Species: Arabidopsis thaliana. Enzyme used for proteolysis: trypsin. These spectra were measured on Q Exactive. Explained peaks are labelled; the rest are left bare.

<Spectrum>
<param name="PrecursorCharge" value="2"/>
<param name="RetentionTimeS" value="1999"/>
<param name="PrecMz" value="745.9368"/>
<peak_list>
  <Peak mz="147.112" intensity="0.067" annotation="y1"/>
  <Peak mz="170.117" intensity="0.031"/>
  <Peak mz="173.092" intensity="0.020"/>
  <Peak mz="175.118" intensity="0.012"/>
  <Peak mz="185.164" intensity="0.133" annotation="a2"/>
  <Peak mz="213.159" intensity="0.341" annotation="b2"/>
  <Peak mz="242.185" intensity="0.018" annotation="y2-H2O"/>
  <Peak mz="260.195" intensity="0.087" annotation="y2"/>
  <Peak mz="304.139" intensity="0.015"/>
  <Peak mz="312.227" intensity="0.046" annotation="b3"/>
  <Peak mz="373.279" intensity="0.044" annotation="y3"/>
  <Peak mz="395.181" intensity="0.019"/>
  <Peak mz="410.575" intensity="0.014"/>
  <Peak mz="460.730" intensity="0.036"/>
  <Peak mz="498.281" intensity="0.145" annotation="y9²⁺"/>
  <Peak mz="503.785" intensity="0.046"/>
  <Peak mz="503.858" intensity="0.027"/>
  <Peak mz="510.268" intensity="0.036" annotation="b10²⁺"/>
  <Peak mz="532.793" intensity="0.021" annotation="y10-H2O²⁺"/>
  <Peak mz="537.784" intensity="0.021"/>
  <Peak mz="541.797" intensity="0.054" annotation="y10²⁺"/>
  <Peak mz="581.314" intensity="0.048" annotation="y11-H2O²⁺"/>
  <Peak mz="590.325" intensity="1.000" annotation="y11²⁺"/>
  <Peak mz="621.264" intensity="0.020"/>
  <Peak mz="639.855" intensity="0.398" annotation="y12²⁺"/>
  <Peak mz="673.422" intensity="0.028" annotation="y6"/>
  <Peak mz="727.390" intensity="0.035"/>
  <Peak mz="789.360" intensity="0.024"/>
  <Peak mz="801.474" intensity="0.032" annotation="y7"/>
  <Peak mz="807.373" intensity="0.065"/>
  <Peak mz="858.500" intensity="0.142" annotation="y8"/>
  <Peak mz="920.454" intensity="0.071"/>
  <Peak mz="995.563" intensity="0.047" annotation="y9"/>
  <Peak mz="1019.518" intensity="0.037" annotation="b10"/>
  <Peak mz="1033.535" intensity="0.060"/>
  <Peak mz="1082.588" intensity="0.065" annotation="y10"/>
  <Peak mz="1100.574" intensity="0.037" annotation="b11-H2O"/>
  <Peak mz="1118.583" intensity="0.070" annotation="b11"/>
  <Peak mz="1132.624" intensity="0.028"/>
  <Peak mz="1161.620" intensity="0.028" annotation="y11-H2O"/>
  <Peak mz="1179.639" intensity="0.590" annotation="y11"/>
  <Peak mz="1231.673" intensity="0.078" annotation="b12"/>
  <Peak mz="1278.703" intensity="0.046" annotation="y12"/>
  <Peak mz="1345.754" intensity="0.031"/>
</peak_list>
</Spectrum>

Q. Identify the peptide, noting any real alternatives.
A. LVVPSHGQNSVLLK, 99%

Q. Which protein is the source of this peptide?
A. GYF domain-containing protein (At1g24300, F4I983), residues 1363 to 1376; number of other genes with the same peptide: 9.

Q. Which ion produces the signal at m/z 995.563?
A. Ion: y9. m/z: 995.563. Corresponds to the last 9 residues (HGQNSVLLK), charge 1+.